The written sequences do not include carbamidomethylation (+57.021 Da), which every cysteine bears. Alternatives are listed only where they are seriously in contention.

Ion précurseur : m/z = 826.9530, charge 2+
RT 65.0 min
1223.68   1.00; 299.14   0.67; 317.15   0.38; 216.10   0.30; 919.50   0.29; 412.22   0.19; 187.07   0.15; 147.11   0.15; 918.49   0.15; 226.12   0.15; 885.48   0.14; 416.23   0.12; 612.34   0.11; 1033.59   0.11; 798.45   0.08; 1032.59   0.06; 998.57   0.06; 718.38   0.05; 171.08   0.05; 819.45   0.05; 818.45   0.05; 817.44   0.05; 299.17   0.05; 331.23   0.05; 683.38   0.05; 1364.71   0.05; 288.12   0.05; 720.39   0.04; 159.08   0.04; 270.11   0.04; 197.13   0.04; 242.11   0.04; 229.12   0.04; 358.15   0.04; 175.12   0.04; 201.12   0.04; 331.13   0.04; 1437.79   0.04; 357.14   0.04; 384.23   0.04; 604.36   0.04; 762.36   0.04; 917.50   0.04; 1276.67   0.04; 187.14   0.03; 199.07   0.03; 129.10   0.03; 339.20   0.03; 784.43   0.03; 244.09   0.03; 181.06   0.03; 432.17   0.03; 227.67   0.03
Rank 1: SQTIPQITTGPLPGSR (99%)
Calculated monoisotopic mass: 1651.8893 Da
Explained intensity: 61%
Backbone bonds with an ion: 9 of 15
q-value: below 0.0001
Taxon: Paracoccus denitrificans
Observed mass: 1651.891 Da
Fragment annotation:
m/z 159.08: internal-TG
m/z 175.12: y1
m/z 199.07: b2-NH3
m/z 216.10: b2
m/z 226.12: internal-PQ
m/z 242.11: internal-PGS
m/z 299.14: b3-H2O
m/z 317.15: b3
m/z 339.20: internal-IPQ
m/z 412.22: b4-H2O
m/z 416.23: y4
m/z 612.34: y12++
m/z 683.38: y7
m/z 784.43: y8
m/z 885.48: y9
m/z 998.57: y10
m/z 1223.68: y12

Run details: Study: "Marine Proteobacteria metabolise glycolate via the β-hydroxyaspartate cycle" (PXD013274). The specimen is from Paracoccus denitrificans PD1222. Sample conditions: strain: PD1222; material: cells; time: mid-exponential phase; extract: SDS lysate, tryptic peptides (SP3). Proteins were digested with trypsin. Measured on Q Exactive.